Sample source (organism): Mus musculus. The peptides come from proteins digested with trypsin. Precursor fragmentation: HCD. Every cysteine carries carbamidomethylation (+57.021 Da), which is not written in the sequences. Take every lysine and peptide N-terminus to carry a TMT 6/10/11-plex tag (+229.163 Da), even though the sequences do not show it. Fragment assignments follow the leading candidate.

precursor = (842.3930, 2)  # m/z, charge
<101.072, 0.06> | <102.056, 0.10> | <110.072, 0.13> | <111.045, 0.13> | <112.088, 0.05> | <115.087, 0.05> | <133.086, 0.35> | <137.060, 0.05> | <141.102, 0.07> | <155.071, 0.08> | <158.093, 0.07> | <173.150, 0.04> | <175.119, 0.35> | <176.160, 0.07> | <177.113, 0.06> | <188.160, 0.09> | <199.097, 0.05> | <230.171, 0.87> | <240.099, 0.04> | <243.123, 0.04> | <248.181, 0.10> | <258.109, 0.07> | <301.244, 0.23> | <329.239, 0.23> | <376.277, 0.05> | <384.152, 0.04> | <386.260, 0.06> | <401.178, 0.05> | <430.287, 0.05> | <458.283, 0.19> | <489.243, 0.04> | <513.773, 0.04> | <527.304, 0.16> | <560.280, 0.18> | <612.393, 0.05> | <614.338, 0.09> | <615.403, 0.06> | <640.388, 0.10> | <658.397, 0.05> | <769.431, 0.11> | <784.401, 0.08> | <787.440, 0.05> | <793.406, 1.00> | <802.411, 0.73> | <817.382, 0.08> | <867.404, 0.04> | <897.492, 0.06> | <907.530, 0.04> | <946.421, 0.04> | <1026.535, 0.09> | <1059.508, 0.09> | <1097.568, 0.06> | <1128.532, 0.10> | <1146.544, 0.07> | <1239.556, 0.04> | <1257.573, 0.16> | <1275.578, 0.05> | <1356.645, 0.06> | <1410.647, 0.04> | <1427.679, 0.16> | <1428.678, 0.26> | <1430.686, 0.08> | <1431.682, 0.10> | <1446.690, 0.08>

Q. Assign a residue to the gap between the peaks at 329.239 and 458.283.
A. Measured gap 129.044 versus residue mass 129.043: a match to glutamate (E).

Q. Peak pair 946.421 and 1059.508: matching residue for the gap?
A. Gap 113.087: leucine or isoleucine (L/I), residue mass 113.084.

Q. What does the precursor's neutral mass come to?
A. Neutral mass: 1682.771 Da; formula: (m/z − 1.00728) × 2.

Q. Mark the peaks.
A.
m/z 175.119: y1 +R
m/z 489.243: y4 +ANE
m/z 560.280: y5 +A
m/z 817.382: y7 +QE
m/z 946.421: y8 +E
m/z 1059.508: y9 +L
m/z 329.239: b1 +V
m/z 458.283: b2 +E
m/z 867.404: b5 +S(+79.97)LE
m/z 158.093: y1-NH3
m/z 401.178: y3-NH3
m/z 1128.532: y10-H3PO4
m/z 1257.573: y11-H3PO4
m/z 527.304: b3-H3PO4
m/z 640.388: b4-H3PO4
m/z 769.431: b5-H3PO4
m/z 897.492: b6-H3PO4
m/z 1026.535: b7-H3PO4
m/z 1097.568: b8-H3PO4
m/z 301.244: a1
m/z 430.287: a2
m/z 793.406: parent-H3PO4 2+
m/z 240.099: EQ-H2O internal
m/z 258.109: EQ internal
m/z 101.072: immonium Q
m/z 102.056: immonium E
m/z 112.088: immonium R-NH3
m/z 230.171: tag ion

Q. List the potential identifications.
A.
  VES(+79.97)LEQEAANER, 0.99

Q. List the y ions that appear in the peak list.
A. y1, y4, y5, y7, y8 and y9.

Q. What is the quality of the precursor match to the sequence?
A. By calculation the m/z is 842.3931, which means an error of -0.1 ppm.

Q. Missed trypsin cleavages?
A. Missed sites: 0.